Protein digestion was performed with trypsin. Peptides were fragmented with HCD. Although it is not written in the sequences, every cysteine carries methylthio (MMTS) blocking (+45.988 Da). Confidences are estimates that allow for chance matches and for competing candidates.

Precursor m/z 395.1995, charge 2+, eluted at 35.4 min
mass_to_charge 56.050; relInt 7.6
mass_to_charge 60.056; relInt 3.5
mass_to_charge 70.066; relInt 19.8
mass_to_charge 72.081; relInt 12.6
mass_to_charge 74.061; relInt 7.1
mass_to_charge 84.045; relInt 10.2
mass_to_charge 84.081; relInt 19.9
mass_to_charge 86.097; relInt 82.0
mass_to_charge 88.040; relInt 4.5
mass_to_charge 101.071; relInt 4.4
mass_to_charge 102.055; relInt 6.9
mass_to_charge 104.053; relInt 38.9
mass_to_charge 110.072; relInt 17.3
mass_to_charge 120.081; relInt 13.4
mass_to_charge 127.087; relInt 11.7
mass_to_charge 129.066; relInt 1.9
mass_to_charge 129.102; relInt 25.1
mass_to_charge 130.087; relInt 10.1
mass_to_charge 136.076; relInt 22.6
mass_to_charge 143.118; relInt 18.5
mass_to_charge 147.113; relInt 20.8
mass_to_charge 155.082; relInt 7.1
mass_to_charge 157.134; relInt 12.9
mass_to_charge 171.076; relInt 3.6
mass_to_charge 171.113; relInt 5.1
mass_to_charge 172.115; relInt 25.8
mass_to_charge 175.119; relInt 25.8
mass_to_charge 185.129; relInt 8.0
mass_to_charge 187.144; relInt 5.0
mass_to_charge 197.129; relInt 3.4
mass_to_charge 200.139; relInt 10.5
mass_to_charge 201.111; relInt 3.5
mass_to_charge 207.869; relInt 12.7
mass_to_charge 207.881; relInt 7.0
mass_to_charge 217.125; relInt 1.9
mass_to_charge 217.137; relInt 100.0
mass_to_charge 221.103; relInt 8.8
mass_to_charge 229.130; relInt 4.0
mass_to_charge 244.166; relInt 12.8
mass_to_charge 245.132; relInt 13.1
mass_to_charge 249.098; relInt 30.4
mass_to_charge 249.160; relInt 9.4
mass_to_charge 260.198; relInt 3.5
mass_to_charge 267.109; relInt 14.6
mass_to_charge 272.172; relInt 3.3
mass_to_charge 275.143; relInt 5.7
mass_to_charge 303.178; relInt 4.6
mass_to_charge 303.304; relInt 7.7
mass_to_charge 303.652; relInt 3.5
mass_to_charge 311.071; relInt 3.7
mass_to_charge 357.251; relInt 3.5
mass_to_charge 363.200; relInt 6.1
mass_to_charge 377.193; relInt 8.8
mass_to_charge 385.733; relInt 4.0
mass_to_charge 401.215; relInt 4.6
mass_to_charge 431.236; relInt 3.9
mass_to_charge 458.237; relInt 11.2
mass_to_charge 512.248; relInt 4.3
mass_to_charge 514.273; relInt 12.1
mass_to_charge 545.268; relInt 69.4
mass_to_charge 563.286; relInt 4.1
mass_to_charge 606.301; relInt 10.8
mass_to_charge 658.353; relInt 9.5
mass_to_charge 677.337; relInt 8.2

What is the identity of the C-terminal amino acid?
Arginine, i.e. R.

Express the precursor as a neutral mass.
Take the m/z, subtract 1.00728, multiply what remains by 2, and you get 788.384 Da.

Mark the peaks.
{"70.066": "P immonium", "84.045": "E-H2O immonium", "86.097": "L/I immonium", "102.055": "E immonium", "104.053": "M immonium", "127.087": "internal GP-CO", "155.082": "internal GP", "175.119": "y1", "217.137": "a2", "245.132": "b2", "401.215": "y3", "458.237": "y4", "545.268": "y5", "658.353": "y6"}

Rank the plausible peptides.
1. MLSGPER - 98%

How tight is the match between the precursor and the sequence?
Theoretical m/z 395.1998; mass error -0.8 ppm.

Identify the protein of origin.
AT-rich interactive domain-containing protein 3A (Arid3a, Q62431), residues 199 to 205.